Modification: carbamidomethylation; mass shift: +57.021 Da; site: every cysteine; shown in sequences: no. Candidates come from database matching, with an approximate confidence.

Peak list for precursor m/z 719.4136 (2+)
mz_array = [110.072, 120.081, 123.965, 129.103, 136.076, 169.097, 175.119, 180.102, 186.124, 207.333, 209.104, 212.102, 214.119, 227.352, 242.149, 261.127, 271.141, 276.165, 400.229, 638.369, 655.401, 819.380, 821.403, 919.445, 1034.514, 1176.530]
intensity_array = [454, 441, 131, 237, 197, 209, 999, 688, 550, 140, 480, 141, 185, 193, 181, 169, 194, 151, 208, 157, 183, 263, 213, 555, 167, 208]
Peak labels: 175.119 (y1), 242.149 (b3), 400.229 (y3), 638.369 (y5-17), 655.401 (y5)
Top hit: LAGEGLLEVRPQR
Certainty: very likely, 90%
Modifications: none
Precursor mass error: +1.9 ppm
Bonds covered: 4 of 12
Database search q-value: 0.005
Source protein: Transcriptional regulator, GntR family (Pden_2752, A1B5P2)
Residues: 64-76
Observed mass: 1436.813 Da
Order not fixed by the main ion series: L1-G3, E4-E8, V9-R10, P11-Q12

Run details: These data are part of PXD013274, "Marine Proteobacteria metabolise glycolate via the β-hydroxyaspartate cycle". The sample derives from Paracoccus denitrificans PD1222. Conditions of this sample: strain: PD1222; material: cells; time: mid-exponential phase; extract: SDS lysate, tryptic peptides (SP3). Proteins were digested with trypsin. What were the spectra measured on? Q Exactive.